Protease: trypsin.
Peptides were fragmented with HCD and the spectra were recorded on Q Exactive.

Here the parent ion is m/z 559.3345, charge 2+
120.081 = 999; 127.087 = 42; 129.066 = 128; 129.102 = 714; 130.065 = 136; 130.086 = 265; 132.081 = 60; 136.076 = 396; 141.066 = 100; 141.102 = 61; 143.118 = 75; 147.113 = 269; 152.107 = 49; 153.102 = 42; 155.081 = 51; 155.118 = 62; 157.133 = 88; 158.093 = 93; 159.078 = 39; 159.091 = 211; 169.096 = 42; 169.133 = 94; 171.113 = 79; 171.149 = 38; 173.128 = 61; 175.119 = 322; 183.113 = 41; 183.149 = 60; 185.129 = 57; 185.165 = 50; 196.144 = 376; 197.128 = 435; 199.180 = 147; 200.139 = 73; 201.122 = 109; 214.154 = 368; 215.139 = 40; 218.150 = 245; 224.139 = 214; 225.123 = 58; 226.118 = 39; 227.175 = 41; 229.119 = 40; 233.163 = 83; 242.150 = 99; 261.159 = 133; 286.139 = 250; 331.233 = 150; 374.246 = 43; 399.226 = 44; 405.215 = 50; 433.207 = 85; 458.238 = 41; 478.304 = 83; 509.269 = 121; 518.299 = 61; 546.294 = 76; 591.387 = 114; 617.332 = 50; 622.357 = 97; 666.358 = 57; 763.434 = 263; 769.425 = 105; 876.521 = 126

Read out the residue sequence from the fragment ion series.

Converting the precursor at m/z 559.3345 (2+) to neutral mass gives 1116.654 Da.

The y-ion series, read from the C-terminus, with a start of 19.018 (water plus a proton):
y1 147.113: +128.095 = K
y2 218.150: +71.037 = A
y3 331.233: +113.083 = L/I
y4 478.304: +147.071 = F
y5 591.387: +113.083 = L/I
y7 763.434: +172.047 = a gap that may be D + G (this step gives no order)
y8 876.521: +113.087 = L/I
Remaining mass between the last y ion and MH+: 241.14 = a gap that may be L/I + Q (this step gives no order)

That gives <241.14>L<172.047>LFLAK; these steps do not settle the rest. L = Leu or Ile.

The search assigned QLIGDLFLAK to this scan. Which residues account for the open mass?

241.14 = QL (calculated 241.143)
172.047 = GD (calculated 172.048)
Its calculated mass is 1116.654 Da, and the precursor gives 1116.654.

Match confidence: 99%
Assigned peaks: [(120.081, "F immonium"), (129.102, "y_1-18"), (130.086, "y_1-17"), (143.118, "internal IG-28"), (147.113, "y_1"), (157.133, "internal LA-28"), (171.113, "internal IG"), (185.129, "internal LA"), (199.180, "internal LI-28"), (200.139, "y_2-18"), (201.122, "y_2-17"), (214.154, "a_2"), (218.150, "y_2"), (224.139, "b_2-18"), (225.123, "b_2-17"), (227.175, "internal LI"), (229.119, "internal DL"), (233.163, "internal LF-28"), (242.150, "b_2"), (261.159, "internal LF"), (286.139, "internal IGD"), (331.233, "y_3"), (374.246, "internal LFL"), (399.226, "internal LIGD"), (433.207, "internal GDLF"), (478.304, "y_4"), (509.269, "b_5-18"), (591.387, "y_5"), (622.357, "b_6-18"), (763.434, "y_7"), (769.425, "b_7-18"), (876.521, "y_8")]